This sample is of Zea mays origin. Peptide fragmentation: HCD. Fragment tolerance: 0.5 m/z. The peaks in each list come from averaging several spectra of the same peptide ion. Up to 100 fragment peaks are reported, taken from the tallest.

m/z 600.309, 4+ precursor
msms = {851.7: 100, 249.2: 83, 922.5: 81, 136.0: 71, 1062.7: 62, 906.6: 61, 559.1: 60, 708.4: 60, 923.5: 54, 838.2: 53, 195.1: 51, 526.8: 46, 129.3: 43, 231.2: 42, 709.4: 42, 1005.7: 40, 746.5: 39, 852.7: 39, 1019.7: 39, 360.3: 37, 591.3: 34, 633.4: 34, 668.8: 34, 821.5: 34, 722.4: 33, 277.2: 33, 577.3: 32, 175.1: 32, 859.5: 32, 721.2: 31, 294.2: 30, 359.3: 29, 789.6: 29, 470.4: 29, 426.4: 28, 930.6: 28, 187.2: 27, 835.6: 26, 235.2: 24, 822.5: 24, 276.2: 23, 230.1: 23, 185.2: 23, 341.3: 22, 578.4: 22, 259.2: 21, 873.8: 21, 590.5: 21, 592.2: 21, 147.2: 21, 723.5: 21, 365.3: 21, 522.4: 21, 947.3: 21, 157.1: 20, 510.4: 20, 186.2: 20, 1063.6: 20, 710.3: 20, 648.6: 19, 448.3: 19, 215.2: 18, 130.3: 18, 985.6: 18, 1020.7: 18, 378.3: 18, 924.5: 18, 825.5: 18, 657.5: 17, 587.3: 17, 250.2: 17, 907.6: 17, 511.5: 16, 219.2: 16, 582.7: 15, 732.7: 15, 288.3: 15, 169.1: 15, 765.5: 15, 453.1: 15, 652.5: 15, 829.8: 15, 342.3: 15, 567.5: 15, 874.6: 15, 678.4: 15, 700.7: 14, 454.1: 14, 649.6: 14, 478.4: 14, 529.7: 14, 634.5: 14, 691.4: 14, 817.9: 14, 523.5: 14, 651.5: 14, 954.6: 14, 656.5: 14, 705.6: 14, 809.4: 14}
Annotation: y_1 = 147.2 | y_4 = 470.4 | y_7 = 851.7 | y_8 = 922.5 | y_9 = 1019.7 | y_10^2+ = 590.5 | y_12^2+ = 721.2 | y_13^2+ = 789.6 | y_13^3+ = 526.8 | y_14^2+ = 838.2 | y_14^3+ = 559.1 | y_15^2+ = 873.8 | y_16^2+ = 947.3 | y_18^3+ = 708.4 | b_2 = 277.2 | b_3 = 378.3 | b_7 = 821.5 | b_2-H2O = 259.2 | b_3-H2O = 360.3 | a_2 = 249.2 | y_7 13C = 852.7 | y_8 13C = 923.5 | y_9 13C = 1020.7
Ranked matches:
1. EFTQFAPHNFC[+57.0215]PAPQRPLIK (99%)
Mods: carbamidomethylation on C11
Explained intensity: 35%
Backbone bonds with an ion: 13 of 19
Order taken from the database: E1-F2, N9-F10, P14-R16, P17-I19